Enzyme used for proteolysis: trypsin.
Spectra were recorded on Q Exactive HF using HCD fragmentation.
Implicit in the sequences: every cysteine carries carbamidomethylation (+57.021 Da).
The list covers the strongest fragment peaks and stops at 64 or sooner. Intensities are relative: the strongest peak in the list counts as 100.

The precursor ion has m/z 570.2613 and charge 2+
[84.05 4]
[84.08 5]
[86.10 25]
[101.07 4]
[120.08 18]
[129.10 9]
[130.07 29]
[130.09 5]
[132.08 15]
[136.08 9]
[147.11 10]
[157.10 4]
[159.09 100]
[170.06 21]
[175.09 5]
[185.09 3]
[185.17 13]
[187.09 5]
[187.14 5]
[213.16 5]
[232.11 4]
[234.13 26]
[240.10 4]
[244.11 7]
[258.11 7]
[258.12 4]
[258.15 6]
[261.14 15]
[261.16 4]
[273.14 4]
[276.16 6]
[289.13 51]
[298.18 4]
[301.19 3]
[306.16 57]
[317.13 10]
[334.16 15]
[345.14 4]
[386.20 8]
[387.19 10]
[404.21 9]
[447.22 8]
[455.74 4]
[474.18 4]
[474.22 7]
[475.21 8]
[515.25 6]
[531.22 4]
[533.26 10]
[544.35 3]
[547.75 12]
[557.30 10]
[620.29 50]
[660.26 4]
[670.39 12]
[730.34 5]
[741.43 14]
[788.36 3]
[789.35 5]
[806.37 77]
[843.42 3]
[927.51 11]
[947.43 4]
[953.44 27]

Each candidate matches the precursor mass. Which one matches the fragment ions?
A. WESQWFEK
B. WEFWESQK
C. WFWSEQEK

C
Matched fragment ions of the b and y series: 4 for A, 2 for B and 8 for C.

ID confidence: confident
Peak assignments: 159.09 = imm W, 806.37 = y(6), 306.16 = a(2), 620.29 = y(5), 953.44 = y(7), 120.08 = imm F, 334.16 = b(2), 147.11 = y(1), 387.19 = y(3)-17, 533.26 = y(4), 129.10 = y(1)-18, 404.21 = y(3), 386.20 = y(3)-18, 258.11 = int(EQ), 276.16 = y(2), 258.15 = y(2)-18, 515.25 = y(4)-18, 130.09 = y(1)-17, 789.35 = y(6)-17, 84.08 = imm K-17, 101.07 = imm Q, 474.18 = int(SEQE), 345.14 = int(SEQ), 531.22 = int(WSEQ), 240.10 = int(EQ-18), 84.05 = imm E-18, 258.12 = y(4)-18(2+), 788.36 = y(6)-18